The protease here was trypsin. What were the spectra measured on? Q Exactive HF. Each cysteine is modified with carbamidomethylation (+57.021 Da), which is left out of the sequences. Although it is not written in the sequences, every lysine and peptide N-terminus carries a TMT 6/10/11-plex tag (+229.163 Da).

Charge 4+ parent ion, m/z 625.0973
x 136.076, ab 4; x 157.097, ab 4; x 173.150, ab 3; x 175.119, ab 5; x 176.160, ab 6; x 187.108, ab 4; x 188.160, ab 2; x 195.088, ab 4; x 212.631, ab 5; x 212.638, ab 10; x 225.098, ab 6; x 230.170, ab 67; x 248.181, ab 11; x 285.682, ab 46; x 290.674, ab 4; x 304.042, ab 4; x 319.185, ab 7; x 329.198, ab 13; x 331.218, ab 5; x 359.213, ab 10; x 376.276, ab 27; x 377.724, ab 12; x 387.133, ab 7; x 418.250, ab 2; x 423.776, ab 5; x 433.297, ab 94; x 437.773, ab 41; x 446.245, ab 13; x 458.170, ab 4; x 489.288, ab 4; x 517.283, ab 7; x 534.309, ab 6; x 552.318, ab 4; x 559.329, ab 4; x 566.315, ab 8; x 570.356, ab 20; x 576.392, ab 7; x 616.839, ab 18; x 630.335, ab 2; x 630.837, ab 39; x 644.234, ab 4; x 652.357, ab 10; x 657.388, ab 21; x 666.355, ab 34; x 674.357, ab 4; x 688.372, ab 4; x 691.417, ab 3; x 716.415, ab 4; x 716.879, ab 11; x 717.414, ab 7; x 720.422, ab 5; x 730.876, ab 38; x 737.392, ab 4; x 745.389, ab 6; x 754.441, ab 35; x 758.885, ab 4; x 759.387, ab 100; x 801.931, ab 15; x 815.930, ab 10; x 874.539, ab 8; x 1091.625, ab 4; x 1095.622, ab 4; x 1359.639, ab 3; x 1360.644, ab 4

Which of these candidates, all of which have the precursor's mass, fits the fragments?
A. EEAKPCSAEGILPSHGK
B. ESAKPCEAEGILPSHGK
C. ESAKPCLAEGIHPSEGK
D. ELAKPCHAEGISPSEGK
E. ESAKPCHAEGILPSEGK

B.

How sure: confident
Ion assignments:
| m/z | ion |
|---|---|
| 376.276 | y1 +K |
| 433.297 | y2 +G |
| 570.356 | y3 +H |
| 285.682 | y3^2 |
| 657.388 | y4 +S |
| 329.198 | y4^2 |
| 754.441 | y5 +P |
| 377.724 | y5^2 |
| 359.213 | b1 +E |
| 446.245 | b2 +S |
| 517.283 | b3 +A |
| 874.539 | b4 +K |
| 437.773 | b4^2 |
| 566.315 | b6^2 +PC |
| 630.837 | b7^2 +E |
| 666.355 | b8^2 +A |
| 730.876 | b9^2 +E |
| 759.387 | b10^2 +G |
| 815.930 | b11^2 +I |
| 331.218 | a1 |
| 418.250 | a2 |
| 489.288 | a3 |
| 195.088 | int HG |
| 225.098 | int SH |
| 387.133 | int PCE |
| 458.170 | int PCEA |
| 644.234 | int PCEAEG |
| 230.170 | intact tag |